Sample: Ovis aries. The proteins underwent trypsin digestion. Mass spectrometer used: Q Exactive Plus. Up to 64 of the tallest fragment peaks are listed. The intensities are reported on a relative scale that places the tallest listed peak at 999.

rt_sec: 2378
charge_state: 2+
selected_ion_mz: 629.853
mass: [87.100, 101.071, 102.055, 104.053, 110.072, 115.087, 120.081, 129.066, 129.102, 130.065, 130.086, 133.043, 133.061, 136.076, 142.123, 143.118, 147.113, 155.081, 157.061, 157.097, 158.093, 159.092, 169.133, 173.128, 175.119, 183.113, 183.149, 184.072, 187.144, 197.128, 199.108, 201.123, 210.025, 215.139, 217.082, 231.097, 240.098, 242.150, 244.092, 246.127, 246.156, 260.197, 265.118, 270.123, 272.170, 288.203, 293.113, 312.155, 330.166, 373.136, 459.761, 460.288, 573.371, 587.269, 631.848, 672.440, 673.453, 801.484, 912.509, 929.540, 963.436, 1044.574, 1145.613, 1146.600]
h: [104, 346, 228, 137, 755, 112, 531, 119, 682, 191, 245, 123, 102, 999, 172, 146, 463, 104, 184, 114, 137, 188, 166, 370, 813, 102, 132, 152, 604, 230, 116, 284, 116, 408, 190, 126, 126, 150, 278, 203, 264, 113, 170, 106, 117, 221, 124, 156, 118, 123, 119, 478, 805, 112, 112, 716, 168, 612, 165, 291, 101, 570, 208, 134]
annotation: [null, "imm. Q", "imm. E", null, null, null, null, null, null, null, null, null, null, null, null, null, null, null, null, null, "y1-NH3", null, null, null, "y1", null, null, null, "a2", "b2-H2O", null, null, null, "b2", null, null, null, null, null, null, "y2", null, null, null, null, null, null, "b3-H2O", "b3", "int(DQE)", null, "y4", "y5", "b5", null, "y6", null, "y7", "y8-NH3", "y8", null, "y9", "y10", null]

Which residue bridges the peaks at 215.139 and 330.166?
A residue mass of 115.027, that of aspartate (D), matches the observed gap of 115.027.

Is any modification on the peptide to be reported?
No reportable modification.

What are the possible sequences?
#1 LTDQEVITIAR	very high, 99%

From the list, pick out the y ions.
y1, y2, y4, y5, y6, y7, y8, y9 and y10.

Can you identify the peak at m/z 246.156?
Ion: y2. m/z: 246.156. Corresponds to the last 2 residues (AR), charge 1+.